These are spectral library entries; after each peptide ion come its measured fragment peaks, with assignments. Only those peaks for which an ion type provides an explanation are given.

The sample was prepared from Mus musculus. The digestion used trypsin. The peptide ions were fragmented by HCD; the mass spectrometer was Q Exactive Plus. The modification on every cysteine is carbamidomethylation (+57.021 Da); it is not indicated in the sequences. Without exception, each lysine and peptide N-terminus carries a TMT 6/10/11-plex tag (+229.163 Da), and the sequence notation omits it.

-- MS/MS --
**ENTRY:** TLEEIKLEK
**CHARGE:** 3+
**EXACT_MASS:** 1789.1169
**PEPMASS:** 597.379
#Peak m/z	relative abundance	assignment
230.169	100	cleaved tag
303.222	9	a1
331.217	20	b1
376.274	31	y1
416.306	3	a2
444.301	10	b2
488.333	7	y4++
505.317	16	y2
544.874	18	y5++
573.341	14	b3
586.866	14	b6++
591.376	9	p-H2O+++
600.390	3	y3-H2O
609.393	10	y6++
618.400	17	y3
643.407	4	b7++
673.916	8	y7++
702.384	22	b4
707.929	10	b8++
730.458	9	y8++
730.960	10	y8++ 13C
815.469	10	b5
ID confidence: 99%

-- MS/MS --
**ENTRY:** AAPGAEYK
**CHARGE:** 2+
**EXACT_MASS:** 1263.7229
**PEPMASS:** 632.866
#Peak m/z	relative abundance	assignment
136.075	5	imm(Y)
226.118	5	APG internal
230.169	100	cleaved tag
273.211	30	a1
301.206	63	b1
344.249	23	a2
355.160	6	PGAE internal
372.243	48	b2
376.275	24	y1
447.249	2	y6++
518.224	3	PGAEY internal
526.318	2	b4
539.339	17	y2
569.359	5	a5
597.358	3	b5
668.379	6	y3
726.395	5	b6
739.415	5	y4
796.437	5	y5
889.455	3	b7
893.489	43	y6
964.526	9	y7
ID confidence: 99%

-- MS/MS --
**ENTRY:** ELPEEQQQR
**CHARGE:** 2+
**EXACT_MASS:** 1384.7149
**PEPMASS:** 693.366
#Peak m/z	relative abundance	assignment
101.071	12	imm(Q)
102.056	7	imm(E)
112.087	5	imm(R-NH3)
158.092	16	y1-NH3
175.119	51	y1
227.103	9	PE internal
230.170	100	cleaved tag
257.124	7	QQ internal
286.151	8	y2-NH3
303.178	7	y2
331.218	35	a1
356.145	9	PEE internal
359.213	93	b1
444.302	14	a2
472.297	64	b2
484.203	6	PEEQ internal
559.295	21	y4
670.399	6	a4
684.854	9	p-NH3++
688.338	18	y5
698.392	21	b4
799.440	8	a5
817.378	5	y6
827.435	16	b5
914.431	45	y7
955.493	12	b6
1027.516	23	y8
1083.550	5	b7
ID confidence: 90%

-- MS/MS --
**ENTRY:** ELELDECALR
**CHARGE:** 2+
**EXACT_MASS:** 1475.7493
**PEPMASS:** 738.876
#Peak m/z	relative abundance	assignment
102.055	12	imm(E)
133.042	9	imm(C(cam))
158.092	15	y1-NH3
175.118	56	y1
230.169	100	cleaved tag
271.175	7	y2-NH3
288.202	6	y2
331.216	11	a1
342.213	5	y3-NH3
359.211	24	b1
472.295	7	b2
502.243	5	y4-NH3
519.265	9	y4
601.336	20	b3
648.310	29	y5
714.427	7	b4
829.446	27	b5
876.419	8	y7
958.489	14	b6
1189.554	6	b8
ID confidence: 99%

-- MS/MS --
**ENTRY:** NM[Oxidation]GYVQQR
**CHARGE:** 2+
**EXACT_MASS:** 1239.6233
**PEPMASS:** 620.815
#Peak m/z	relative abundance	assignment
101.071	3	imm(Q)
112.087	2	imm(R-NH3)
136.075	4	imm(Y)
158.092	4	y1-NH3
175.118	14	y1
230.169	14	cleaved tag
286.149	4	y2-NH3
303.176	2	y2
316.216	16	a1
344.211	7	b1
414.207	2	y3-NH3
427.248	2	b2-CH4SO
431.235	2	y3
484.269	3	b3-CH4SO
548.267	1	b3
588.817	100	p-CH4SO++
647.331	12	b4-CH4SO
711.329	3	b4
733.352	1	y6-NH3
746.398	8	b5-CH4SO
750.384	5	y6
810.398	2	b5
833.421	4	y7-CH4SO
874.455	4	b6-CH4SO
ID confidence: 99%

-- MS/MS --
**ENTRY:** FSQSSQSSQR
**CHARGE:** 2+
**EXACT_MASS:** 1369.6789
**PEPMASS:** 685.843
#Peak m/z	relative abundance	assignment
101.071	12	imm(Q)
112.087	7	imm(R-NH3)
120.081	3	imm(F)
158.092	12	y1-NH3
175.118	58	y1
198.087	5	SQ-H2O internal
216.097	23	SQ internal
230.169	100	cleaved tag
285.119	6	SQS-H2O internal
286.150	10	y2-NH3
303.129	8	SQS internal
349.242	20	a1
377.237	24	b1
390.208	6	y3
436.272	17	a2
464.268	13	b2
477.240	6	y4
564.333	6	a3
592.326	17	b3
651.365	6	a4
661.349	3	b4-H2O
676.838	14	p-H2O++
679.358	17	b4
692.331	10	y6
738.396	6	a5
748.381	6	b5-H2O
766.389	13	b5
779.360	12	y7
894.448	19	b6
907.418	5	y8
981.480	12	b7
994.449	28	y9
1068.512	7	b8
ID confidence: 99%